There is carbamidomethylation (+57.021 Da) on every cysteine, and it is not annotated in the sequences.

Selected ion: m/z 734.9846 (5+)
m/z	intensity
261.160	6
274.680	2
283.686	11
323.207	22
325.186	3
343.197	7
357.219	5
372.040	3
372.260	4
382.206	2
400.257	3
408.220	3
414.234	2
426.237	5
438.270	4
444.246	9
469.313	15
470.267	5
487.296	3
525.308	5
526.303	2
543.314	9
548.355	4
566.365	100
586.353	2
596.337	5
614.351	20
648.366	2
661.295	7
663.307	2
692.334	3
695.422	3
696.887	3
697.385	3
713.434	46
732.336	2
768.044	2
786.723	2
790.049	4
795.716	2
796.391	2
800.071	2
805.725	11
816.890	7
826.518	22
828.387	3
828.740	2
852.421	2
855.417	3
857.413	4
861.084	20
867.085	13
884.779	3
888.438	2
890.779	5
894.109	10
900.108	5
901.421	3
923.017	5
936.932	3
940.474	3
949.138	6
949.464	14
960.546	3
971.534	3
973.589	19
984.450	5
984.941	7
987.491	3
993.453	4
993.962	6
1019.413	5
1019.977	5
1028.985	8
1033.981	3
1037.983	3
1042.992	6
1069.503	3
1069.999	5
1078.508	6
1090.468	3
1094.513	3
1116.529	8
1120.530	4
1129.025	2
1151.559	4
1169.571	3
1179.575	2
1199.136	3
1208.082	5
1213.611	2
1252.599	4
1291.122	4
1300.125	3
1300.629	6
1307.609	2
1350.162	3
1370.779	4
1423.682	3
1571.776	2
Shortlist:
- VDKTVAPSTCSKPTCPPPELLGGPSVFIFPPKPK + a sodium ion in place of a proton (+21.982 Da) (site open), 90%
Precursor neutral mass: 3669.887 Da
Ions assigned:
372.26 → y3
469.31 → y4
566.37 → y5
283.69 → y5++
713.43 → y6
357.22 → y6++
826.52 → y7
973.59 → y8
487.30 → y8++
1370.78 → y13
923.02 → y17++
971.53 → y18++
1199.14 → y22++
343.20 → b3
444.25 → b4
543.31 → b5
614.35 → b6
816.89 → b15++
1037.98 → b19++
1094.51 → b20++
1179.58 → b22++
786.72 → b22+++
1208.08 → b23++
805.73 → b23+++
1300.13 → b25++
867.09 → b25+++
900.11 → b26+++
949.14 → b27+++
325.19 → b3-H2O
426.24 → b4-H2O
525.31 → b5-H2O
596.34 → b6-H2O
1028.99 → b19-H2O++
1291.12 → b25-H2O++
586.35 → a6
261.16 → FI internal
323.21 → PPK internal
400.26 → KTVA internal
414.23 → SKPT internal
661.30 → PSTCSK internal
949.46 → b27+++ M+1
1300.63 → b25++ M+1

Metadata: Sample organism: Mus musculus. Sample details: material: embryonic stem cells; genotype: Usp7 knockout; treatment: anti-USP7 immunoprecipitation; extract: USP7 immunoprecipitate. Protein digestion was performed with trypsin. Acquisition instrument: Q Exactive Plus.